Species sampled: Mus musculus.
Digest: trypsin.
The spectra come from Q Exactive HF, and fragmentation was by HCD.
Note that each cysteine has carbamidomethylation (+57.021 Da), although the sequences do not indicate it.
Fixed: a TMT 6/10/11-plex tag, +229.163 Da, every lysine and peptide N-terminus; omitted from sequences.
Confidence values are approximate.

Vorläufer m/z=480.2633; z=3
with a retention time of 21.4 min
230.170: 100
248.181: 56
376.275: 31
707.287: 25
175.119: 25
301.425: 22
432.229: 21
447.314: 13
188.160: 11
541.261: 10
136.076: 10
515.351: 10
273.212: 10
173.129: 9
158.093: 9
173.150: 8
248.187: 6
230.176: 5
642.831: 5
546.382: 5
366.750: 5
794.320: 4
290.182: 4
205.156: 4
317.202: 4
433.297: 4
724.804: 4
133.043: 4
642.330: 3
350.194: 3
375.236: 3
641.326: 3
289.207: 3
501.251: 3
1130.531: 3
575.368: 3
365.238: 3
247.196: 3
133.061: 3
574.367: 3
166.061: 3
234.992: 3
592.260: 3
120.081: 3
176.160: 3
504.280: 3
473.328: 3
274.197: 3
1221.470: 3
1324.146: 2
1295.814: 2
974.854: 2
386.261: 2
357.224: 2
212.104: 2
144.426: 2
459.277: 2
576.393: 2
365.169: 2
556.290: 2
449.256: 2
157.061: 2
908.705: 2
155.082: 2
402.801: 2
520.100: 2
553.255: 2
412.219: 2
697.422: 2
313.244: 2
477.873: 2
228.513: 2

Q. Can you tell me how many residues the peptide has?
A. 8 residues.

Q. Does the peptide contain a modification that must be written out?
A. Modifications to report: none.

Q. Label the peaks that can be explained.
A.
  376.275 y1+ +K
  366.750 y4++ +SIR
  504.280 y6++ +CD
  317.202 b1+ +S
  432.229 b2+ +D
  592.260 b3+ +C
  707.287 b4+ +D
  794.320 b5+ +S
  515.351 y2-NH3+
  289.207 a1+
  357.224 internal SIR
  133.043 Imm-C(cam)
  230.170 cleaved tag

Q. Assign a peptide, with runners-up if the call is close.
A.
#1 SDCDSIRK, confident, 98%